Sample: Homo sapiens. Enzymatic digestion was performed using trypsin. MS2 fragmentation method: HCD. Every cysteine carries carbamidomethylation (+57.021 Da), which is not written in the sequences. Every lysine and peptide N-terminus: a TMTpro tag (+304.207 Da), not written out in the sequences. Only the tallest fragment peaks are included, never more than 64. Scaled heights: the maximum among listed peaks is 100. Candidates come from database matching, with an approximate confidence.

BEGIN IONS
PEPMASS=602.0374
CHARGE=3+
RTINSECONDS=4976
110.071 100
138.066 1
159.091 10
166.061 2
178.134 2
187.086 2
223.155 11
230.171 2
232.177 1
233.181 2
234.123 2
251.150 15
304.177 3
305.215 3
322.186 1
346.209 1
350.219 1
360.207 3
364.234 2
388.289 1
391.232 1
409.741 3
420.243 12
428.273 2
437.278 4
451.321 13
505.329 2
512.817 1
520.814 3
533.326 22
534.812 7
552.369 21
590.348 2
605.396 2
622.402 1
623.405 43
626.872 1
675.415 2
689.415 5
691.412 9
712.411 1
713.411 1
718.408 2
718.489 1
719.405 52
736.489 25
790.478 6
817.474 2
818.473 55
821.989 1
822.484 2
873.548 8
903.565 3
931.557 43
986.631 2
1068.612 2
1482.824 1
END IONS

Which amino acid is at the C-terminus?
K (lysine).

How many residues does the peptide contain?
A total of 10 residues.

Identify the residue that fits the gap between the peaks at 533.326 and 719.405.
The two peaks differ by 186.079; this matches tryptophan (W), residue mass 186.079.

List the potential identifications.
1. DLWVLHLATK (confidence 0.99)

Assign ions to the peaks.
- immonium H, 110.07
- immonium W, 159.09
- int. LH-CO, 223.16
- int. LH, 251.15
- whole tag, 305.22
- int. HLA, 322.19
- int. VLH, 350.22
- int. LHL, 364.23
- b1, 420.24
- y5-H2O++, 428.27
- y5++, 437.28
- y1, 451.32
- a2, 505.33
- b2, 533.33
- b6++, 534.81
- y2, 552.37
- y3-H2O, 605.40
- y3, 623.41
- b8++, 626.87
- a3, 691.41
- b3, 719.41
- y4, 736.49
- a4, 790.48
- b4, 818.47
- y5, 873.55
- a5, 903.57
- b5, 931.56
- y6, 986.63
- b6, 1068.61

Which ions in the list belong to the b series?
b1, b2, b3, b4, b5, b6 and b8.